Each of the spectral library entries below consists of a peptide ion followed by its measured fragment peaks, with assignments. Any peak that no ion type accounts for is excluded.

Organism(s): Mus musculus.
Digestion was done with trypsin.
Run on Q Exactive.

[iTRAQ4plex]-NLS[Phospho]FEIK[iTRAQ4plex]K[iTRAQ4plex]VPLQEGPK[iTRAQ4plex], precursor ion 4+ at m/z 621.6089
120.081[123] = immonium F,
145.109[350] = intact tag,
194.638[74] = y2++,
259.151[297] = b1+,
291.214[429] = y1+,
388.267[564] = y2+,
441.256[263] = b3-H3PO4+,
445.289[1000] = y3+,
556.319[384] = y4-H2O+,
574.331[368] = y4+,
588.325[143] = b4-H3PO4+,
597.114[652] = parent-H3PO4++++,
597.364[424] = parent-H3PO4++++ iso1,
685.362[472] = y5-NH3+,
687.924[162] = b8-H3PO4++,
702.388[192] = y5+,
717.369[217] = b5-H3PO4+,
912.526[606] = y7+
Probability: 99%

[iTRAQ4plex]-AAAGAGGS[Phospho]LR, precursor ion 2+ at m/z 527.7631
112.087[144] = immonium R-NH3,
145.108[260] = intact tag,
158.093[202] = y1-NH3+,
175.119[856] = y1+,
188.149[311] = a1+,
216.146[316] = b1+,
259.187[112] = a2+,
287.184[352] = b2+,
288.203[350] = y2+,
330.226[130] = a3+,
358.221[354] = b3+,
415.243[298] = b4+,
458.284[75] = a5+,
471.268[205] = y5-H3PO4+,
478.774[1000] = parent-H3PO4++,
486.280[176] = b5+,
542.305[137] = y6-H3PO4+,
599.326[588] = y7-H3PO4+,
669.346[91] = b8-H3PO4+,
670.364[449] = y8-H3PO4+,
741.400[868] = y9-H3PO4+,
782.426[71] = b9-H3PO4+
Probability: 99%

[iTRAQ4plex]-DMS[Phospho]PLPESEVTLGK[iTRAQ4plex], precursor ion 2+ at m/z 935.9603
145.109[174] = intact tag,
227.103[102] = internal PE,
260.136[467] = b1+,
291.215[296] = y1+,
296.124[33] = internal PES-H2O,
314.136[58] = internal PES,
348.236[558] = y2+,
363.181[54] = a2+,
391.177[102] = b2+,
443.176[125] = internal PESE,
460.199[1000] = b3-H3PO4+,
461.321[345] = y3+,
542.246[71] = internal PESEV,
557.251[436] = b4-H3PO4+,
562.368[388] = y4+,
661.440[138] = y5+,
670.336[250] = b5-H3PO4+,
877.514[122] = y7+,
886.966[34] = parent-H3PO4++,
887.475[53] = parent-H3PO4++ iso1,
896.429[34] = b7-H3PO4+,
1103.607[465] = y9+,
1313.741[57] = y11+
Probability: 99%

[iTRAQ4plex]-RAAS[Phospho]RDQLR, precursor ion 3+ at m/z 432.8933
112.087[118] = immonium R-NH3,
158.093[93] = y1-NH3+,
175.119[346] = y1+,
288.203[53] = y2+,
334.708[48] = b5-H3PO4++,
392.221[184] = b6-H3PO4++,
399.236[58] = y3-NH3+,
400.235[1000] = parent-H3PO4+++,
416.262[153] = y3+,
449.747[122] = y8-H3PO4++,
456.250[108] = b7-H3PO4++,
512.793[39] = b8-H3PO4++,
513.280[51] = y4-H2O+,
531.289[99] = y4+
Probability: 99%

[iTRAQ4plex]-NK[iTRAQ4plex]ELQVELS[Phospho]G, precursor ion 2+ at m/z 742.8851
101.071[61] = immonium Q,
102.055[56] = immonium E,
145.061[208] = y2-H3PO4+,
145.109[65] = intact tag,
258.145[292] = y3-H3PO4+,
451.271[1000] = b5++,
500.804[146] = b6++,
531.350[51] = b2+,
564.824[35] = y9-H3PO4++,
565.326[141] = b7++,
632.397[37] = a3+,
660.391[205] = b3+,
745.481[52] = a4+,
773.475[203] = b4+,
873.538[48] = a5+,
901.534[333] = b5+,
1000.602[64] = b6+,
1129.641[51] = b7+
Probability: 99%